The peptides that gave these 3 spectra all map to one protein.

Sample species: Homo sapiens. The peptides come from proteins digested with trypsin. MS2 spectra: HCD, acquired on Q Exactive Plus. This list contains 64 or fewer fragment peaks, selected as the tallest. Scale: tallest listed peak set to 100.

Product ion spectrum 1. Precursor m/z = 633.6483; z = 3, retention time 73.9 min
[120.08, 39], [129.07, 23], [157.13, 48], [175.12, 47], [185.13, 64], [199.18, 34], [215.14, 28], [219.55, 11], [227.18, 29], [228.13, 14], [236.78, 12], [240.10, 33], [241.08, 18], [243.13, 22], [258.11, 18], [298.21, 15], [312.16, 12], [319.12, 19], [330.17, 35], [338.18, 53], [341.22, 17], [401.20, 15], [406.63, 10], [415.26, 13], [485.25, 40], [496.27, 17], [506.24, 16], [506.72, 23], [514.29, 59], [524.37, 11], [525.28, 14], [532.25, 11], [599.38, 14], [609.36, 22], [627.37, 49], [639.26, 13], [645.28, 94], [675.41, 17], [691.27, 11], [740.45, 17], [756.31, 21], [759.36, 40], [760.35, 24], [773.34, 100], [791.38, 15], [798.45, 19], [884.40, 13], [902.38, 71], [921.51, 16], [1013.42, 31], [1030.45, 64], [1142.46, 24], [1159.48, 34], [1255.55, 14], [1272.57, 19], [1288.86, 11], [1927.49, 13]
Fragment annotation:
* 175.12 = y1+ +R
* 338.18 = y2+ +Y
* 485.25 = y3+ +F
* 243.13 = y3++
* 645.28 = y4+ +C[Carbamidomethyl]
* 773.34 = y5+ +Q
* 902.38 = y6+ +E
* 1030.45 = y7+ +Q
* 1159.48 = y8+ +E
* 1272.57 = y9+ +L
* 185.13 = b2+ +LA
* 298.21 = b3+ +L
* 514.29 = b5+ +TD
* 627.37 = b6+ +I
* 740.45 = b7+ +L
* 756.31 = y5-NH3+
* 1013.42 = y7-NH3+
* 506.72 = y7-H2O++
* 1142.46 = y8-NH3+
* 1255.55 = y9-NH3+
* 496.27 = b5-H2O+
* 609.36 = b6-H2O+
* 157.13 = a2+
* 599.38 = a6+
* 199.18 = int(IL-CO)
* 215.14 = int(LT)
* 227.18 = int(IL)
* 240.10 = int(EQ-H2O)
* 258.11 = int(EQ)
* 330.17 = int(LTD)
* 401.20 = int(ALTD)
* 120.08 = imm F
Call: LALTDILEQEQC[Carbamidomethyl]FYR
Certainty: 99%

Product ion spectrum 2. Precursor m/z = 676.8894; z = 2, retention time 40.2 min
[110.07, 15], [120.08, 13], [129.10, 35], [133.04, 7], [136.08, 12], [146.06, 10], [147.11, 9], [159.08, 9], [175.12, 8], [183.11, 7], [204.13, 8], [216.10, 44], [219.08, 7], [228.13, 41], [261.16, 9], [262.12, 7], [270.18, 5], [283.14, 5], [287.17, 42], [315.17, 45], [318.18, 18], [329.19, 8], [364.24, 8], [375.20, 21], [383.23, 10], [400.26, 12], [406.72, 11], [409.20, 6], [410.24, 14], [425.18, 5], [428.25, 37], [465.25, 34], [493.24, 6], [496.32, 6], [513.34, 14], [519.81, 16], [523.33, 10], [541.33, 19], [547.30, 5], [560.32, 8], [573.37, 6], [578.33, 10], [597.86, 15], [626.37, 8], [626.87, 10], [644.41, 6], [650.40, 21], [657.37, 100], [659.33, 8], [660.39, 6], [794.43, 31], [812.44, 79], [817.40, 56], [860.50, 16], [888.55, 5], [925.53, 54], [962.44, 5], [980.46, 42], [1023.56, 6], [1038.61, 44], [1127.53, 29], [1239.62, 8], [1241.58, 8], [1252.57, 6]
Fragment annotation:
* 147.11 = y1+ +K
* 204.13 = y2+ +G
* 261.16 = y3+ +G
* 318.18 = y4+ +G
* 465.25 = y5+ +F
* 578.33 = y6+ +I
* 812.44 = y8+ +HP
* 406.72 = y8++
* 925.53 = y9+ +L
* 1038.61 = y10+ +L
* 519.81 = y10++
* 597.86 = y12++ +GV
* 626.37 = y13++ +G
* 159.08 = b2+ +TG
* 216.10 = b3+ +G
* 315.17 = b4+ +V
* 428.25 = b5+ +L
* 541.33 = b6+ +L
* 129.10 = y1-H2O+
* 410.24 = b5-H2O+
* 523.33 = b6-H2O+
* 660.39 = b7-H2O+
* 287.17 = a4+
* 400.26 = a5+
* 513.34 = a6+
* 262.12 = int(FGG)
* 270.18 = int(GVL)
* 364.24 = int(LLH)
* 375.20 = int(IFGG)
* 110.07 = imm H
* 120.08 = imm F
* 626.87 = y13++ isotope
Call: TGGVLLHPIFGGGK
Certainty: 99%

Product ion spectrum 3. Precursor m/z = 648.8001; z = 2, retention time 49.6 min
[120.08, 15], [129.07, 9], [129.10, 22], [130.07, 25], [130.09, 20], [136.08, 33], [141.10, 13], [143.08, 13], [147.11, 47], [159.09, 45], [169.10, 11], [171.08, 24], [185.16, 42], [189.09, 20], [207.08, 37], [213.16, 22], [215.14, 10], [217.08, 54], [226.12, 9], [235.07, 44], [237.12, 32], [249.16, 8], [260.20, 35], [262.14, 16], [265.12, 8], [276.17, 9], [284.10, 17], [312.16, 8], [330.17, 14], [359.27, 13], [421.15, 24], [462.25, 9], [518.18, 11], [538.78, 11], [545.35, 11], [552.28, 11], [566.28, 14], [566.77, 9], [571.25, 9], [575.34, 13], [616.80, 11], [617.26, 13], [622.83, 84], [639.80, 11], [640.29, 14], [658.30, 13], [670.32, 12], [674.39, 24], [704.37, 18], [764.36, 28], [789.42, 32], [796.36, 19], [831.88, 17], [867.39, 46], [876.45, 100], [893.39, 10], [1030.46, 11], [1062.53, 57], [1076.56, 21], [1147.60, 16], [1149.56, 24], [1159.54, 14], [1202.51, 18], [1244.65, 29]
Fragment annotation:
* 147.11 = y1+ +K
* 260.20 = y2+ +L
* 359.27 = y3+ +V
* 545.35 = y4+ +W
* 674.39 = y5+ +E
* 876.45 = y7+ +SD
* 1062.53 = y8+ +W
* 1149.56 = y9+ +S
* 235.07 = b2+ +M[Oxidation]S
* 421.15 = b3+ +W
* 129.10 = y1-H2O+
* 130.09 = y1-NH3+
* 566.28 = y9-H2O++
* 566.77 = y9-NH3++
* 171.08 = b2-CH4SO+
* 207.08 = a2+
* 616.80 = p-CH4SO++
* 639.80 = p-H2O++
* 640.29 = p-NH3++
* 159.09 = imm W
Call: M[Oxidation]SWSDEWVLK
Certainty: 99%

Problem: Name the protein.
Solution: Transcription initiation factor TFIID subunit 2 (TAF2, Q6P1X5).

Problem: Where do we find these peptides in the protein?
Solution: MSWSDEWVLK (362-371), TGGVLLHPIFGGGK (409-422), LALTDILEQEQCFYR (679-693).

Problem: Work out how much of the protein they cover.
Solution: 39/1199 residues (3%).